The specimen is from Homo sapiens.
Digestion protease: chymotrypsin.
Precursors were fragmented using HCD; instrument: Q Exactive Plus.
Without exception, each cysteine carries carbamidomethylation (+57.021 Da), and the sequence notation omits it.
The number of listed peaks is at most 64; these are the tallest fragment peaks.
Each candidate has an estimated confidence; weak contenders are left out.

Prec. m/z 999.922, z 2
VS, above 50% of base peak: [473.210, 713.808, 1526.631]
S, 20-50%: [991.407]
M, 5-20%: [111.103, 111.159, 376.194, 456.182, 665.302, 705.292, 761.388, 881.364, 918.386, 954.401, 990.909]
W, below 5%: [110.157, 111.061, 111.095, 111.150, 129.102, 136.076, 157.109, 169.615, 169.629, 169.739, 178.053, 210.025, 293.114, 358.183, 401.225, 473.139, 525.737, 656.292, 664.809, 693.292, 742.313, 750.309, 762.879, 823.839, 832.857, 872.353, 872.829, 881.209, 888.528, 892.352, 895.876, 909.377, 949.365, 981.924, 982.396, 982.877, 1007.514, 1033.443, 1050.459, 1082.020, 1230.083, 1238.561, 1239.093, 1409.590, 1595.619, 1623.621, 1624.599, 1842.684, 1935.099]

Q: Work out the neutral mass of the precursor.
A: Take the m/z, subtract 1.00728, multiply what remains by 2, and you get 1997.829 Da.

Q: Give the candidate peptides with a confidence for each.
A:
1. RGGSDGYGSGRGFGDGYNGY | 99%

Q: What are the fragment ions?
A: {"Y immonium": 136.076, "b4": 358.183, "b5-17": 456.182, "b5": 473.210, "b11^2": 525.737, "b14^2": 656.292, "a7": 665.302, "b7": 693.292, "b15-17^2": 705.292, "b15^2": 713.808, "b16^2": 742.313, "b8": 750.309, "b17^2": 823.839, "b18-17^2": 872.353, "y8": 892.352, "b19^2": 909.377, "y9": 949.365, "p-18^2": 990.909, "p-17^2": 991.407, "b11-17": 1033.443, "b11": 1050.459, "b15-17": 1409.590, "y15": 1526.631, "y16-18": 1623.621, "y16-17": 1624.599}

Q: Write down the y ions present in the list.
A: y8, y9 and y15.

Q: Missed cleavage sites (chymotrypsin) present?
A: Yes: after Y7, F13 and Y17 (3 in all).

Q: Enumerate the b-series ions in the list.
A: b4, b5, b7, b8, b11, b14, b15, b16, b17 and b19.

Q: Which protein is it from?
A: Heterogeneous nuclear ribonucleoproteins A2/B1 (HNRNPA2B1, P22626), residues 228 to 247.